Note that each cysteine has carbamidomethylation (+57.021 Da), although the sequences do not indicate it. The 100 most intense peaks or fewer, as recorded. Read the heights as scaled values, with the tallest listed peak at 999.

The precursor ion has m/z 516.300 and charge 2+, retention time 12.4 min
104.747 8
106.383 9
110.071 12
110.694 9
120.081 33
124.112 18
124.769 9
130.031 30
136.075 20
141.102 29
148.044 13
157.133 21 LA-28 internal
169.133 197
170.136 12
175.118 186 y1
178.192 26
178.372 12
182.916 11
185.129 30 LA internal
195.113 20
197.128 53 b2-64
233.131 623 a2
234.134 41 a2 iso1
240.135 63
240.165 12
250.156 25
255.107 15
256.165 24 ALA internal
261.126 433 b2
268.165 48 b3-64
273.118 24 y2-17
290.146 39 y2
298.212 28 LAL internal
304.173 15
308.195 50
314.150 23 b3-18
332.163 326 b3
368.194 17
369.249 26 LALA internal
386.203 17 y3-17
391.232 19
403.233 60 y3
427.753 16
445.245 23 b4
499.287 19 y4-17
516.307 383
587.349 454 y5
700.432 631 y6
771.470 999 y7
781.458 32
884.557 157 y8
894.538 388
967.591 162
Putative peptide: M(+15.99)LALALLDR
Confidence: high, 99%
Molecular formula: C45H82N12O13S | Calculated mass: 1030.5845 Da | Intensity explained: 72% | Observed mass: 1030.585 Da | Stretches of unproven order: A5-L6

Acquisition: Digestion: trypsin. The instrument was Orbitrap Fusion Lumos.